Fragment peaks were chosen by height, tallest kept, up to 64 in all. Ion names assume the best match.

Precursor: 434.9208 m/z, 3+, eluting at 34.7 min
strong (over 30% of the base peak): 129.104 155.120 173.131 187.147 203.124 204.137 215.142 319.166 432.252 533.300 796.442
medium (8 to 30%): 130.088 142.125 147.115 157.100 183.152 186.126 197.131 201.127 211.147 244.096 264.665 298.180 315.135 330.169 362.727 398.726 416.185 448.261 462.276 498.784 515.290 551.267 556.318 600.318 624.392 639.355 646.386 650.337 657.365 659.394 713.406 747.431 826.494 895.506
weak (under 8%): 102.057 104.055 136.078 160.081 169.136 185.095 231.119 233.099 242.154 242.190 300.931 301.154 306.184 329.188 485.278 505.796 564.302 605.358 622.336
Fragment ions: y1 +K 147.115, y2 +G 204.137, y3 +D 319.166, y4 +L 432.252, y5 +T 533.300, y6 +I 646.386, y7 +T 747.431, b2 +LK 242.190, b4 +NE 485.278, b5 +A 556.318, b6 +T 657.365, b6^2+ 329.188, y1-H2O 129.104, y1-NH3 130.088, y2-H2O 186.126, y3-H2O 301.154, y5-H2O 515.290, b6-H2O 639.355, NEA internal 315.135, TLD internal 330.169, NEAT internal 416.185, E immonium 102.057
ID: LKNEATITLDGK
Chance of being right: 0.99
Formula: C56H99N15O20
Calculated mass: 1301.7191 Da
Mass error: +16.5 ppm
Share of listed intensity explained: 46%
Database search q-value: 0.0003
Species: Carnobacterium divergens
Precursor neutral mass: 1301.741 Da

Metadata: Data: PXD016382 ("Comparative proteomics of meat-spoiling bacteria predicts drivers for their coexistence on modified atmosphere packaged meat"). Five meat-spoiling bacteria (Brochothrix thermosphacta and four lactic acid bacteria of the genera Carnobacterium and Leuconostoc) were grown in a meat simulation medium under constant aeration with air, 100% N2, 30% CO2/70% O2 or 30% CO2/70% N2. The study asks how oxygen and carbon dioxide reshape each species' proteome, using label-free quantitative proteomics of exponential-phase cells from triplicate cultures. Sample details: material: bacterial cells; medium: meat simulation medium; time: exponential growth phase. Cleaved with trypsin. How were the spectra acquired? On Q Exactive HF-X, using HCD.